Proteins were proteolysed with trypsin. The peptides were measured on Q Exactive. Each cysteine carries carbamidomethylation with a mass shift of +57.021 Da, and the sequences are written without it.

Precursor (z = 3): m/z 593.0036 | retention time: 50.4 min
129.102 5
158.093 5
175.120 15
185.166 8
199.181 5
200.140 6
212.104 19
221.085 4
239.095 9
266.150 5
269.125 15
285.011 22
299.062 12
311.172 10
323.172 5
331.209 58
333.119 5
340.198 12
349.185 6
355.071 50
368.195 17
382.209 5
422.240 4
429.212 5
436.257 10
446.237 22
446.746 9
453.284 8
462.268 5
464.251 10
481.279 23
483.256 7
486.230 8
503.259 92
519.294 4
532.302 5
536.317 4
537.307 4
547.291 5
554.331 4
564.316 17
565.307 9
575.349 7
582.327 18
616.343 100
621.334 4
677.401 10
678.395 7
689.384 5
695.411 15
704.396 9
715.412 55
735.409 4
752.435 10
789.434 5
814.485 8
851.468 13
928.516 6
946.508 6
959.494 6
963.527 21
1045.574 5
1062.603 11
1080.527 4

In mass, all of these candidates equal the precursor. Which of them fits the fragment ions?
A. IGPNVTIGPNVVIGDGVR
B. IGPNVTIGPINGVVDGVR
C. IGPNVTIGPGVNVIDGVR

A (IGPNVTIGPNVVIGDGVR).

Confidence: 99%
Fragment assignments: y1 at 175.120 | y3 at 331.209 | y4 at 446.237 | y5 at 503.259 | y6 at 616.343 | y7 at 715.412 | y8 at 814.485 | y9 at 928.516 | b4 at 382.209 | b5 at 481.279 | b6 at 582.327 | b7 at 695.411 | b8 at 752.435 | b10 at 963.527 | b11 at 1062.603 | y1-NH3 at 158.093 | y4-NH3 at 429.212 | y5-NH3 at 486.230 | b5-NH3 at 464.251 | b6-H2O at 564.316 | b7-H2O at 677.401 | b8-NH3 at 735.409 | b10-NH3 at 946.508 | b11-NH3 at 1045.574 | a5 at 453.284 | a6 at 554.331 | int(PN) at 212.104 | int(GPN) at 269.125 | int(PNV) at 311.172 | int(GPNV) at 368.195